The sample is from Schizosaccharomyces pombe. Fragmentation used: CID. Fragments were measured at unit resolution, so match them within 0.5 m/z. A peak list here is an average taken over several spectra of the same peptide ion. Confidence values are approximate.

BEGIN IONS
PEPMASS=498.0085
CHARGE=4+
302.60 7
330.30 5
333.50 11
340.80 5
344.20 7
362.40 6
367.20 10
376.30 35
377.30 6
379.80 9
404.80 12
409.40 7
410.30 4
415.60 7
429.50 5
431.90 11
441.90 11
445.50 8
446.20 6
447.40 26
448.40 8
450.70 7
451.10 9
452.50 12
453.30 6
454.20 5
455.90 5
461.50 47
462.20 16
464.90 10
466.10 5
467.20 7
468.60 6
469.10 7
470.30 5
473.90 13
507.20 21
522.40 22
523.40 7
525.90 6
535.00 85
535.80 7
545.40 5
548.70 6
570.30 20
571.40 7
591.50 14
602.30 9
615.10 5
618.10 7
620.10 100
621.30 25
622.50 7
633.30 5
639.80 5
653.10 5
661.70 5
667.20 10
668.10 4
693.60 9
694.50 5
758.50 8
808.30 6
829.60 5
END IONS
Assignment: SGHPGAPM(+15.99)GLAPAAHVLFSR (0.99)
Mods: oxidation on M8; Calculated mass: 1988.0050 Da; Cleavages seen: 8 of 19; Protein match: Probable transketolase (SPBC2G5.05, Q9URM2)
Labelled peaks:
- b(8)^2+, 376.30
- y(6)^2+, 379.80
- b(9)^2+, 404.80
- b(10)^2+, 461.50
- b(6), 507.20
- y(4), 522.40
- y(4) M+1, 523.40
- y(10)^2+, 535.00
- y(17)^3+, 570.30
- y(11)^2+, 591.50
- y(12)^2+, 620.10
- y(13)^2+, 693.60
- y(6), 758.50
- b(9), 808.30